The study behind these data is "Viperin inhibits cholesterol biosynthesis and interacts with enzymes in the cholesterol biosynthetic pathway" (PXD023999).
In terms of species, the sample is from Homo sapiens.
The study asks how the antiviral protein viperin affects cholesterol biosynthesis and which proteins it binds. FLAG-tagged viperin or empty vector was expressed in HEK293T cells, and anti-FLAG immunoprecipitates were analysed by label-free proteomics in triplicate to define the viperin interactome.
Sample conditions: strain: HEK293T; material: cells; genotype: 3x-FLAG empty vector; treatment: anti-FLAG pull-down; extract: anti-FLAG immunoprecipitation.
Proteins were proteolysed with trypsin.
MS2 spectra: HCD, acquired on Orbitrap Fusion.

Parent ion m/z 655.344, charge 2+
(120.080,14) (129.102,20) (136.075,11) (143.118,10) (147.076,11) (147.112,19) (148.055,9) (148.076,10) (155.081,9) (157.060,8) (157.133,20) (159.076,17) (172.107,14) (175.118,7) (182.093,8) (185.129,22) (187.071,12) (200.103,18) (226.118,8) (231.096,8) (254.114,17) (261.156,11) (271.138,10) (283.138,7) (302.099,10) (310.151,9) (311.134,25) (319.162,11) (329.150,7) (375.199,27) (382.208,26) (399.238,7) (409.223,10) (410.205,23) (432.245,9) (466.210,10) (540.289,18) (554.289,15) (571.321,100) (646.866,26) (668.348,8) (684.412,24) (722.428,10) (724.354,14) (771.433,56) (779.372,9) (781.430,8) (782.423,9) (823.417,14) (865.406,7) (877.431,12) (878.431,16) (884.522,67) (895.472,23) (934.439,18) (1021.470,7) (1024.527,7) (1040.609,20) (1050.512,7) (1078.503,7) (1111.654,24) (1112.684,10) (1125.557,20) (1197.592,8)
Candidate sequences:
* LATENLQYMVK - very high
Modified residues: none
Chemical formula: C58H96N14O18S
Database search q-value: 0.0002
Protein's organism: Homo sapiens
Order not shown by the fragments: L1-A2, Y8-V10
Assigned peaks:
- y1-H2O, 129.102
- immonium Y, 136.075
- y1, 147.112
- a2, 157.133
- b2, 185.129
- y4, 540.289
- y9-H2O++, 554.289
- y5, 668.348
- y6, 781.430
- y7-NH3, 878.431
- y7, 895.472
- y8, 1024.527
- y9, 1125.557
Another precursor seems to contribute: QAAGVISLPVGGNK/2 at m/z 655.88, with b2 200.103, y2 261.156, y4 375.199, y6 571.321, y9 884.522, y11 1040.609, y12 1111.654